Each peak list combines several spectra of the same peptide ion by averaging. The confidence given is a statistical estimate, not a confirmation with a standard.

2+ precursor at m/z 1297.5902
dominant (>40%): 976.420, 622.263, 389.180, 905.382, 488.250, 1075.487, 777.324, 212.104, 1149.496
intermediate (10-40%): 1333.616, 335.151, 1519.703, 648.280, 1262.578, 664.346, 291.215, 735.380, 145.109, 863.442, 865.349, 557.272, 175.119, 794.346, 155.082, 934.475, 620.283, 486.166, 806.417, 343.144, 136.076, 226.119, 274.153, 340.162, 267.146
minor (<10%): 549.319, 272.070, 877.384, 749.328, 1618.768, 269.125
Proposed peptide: [+144.1021]-EDVC[+57.0215]EQAVWALGNIAGDSAEC[+57.0215]R, probability 99%
Modified residues: an iTRAQ 4-plex tag on the N-terminus, carbamidomethylation on C4 and carbamidomethylation on C21; Molecular formula: C104[13C]3H168N31[15N]O39S2; Bond coverage: 15 of 21; Residues whose order the peaks leave open: G12-I14, A15-D17, S18-E20
Assignments: 976.420 b7, 622.263 y5, 389.180 b2, 905.382 b6, 488.250 b3, 1075.487 b8, 777.324 b5, 1149.496 y11, 1333.616 y13, 335.151 y2, 1519.703 y14, 648.280 b4, 1262.578 y12, 145.109 tag ion, 865.349 y8, 175.119 y1, 620.283 a4, 274.153 b1, 877.384 a6, 749.328 a5, 1618.768 y15

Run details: This sample is of Plasmodium falciparum origin. The fragmentation method was HCD.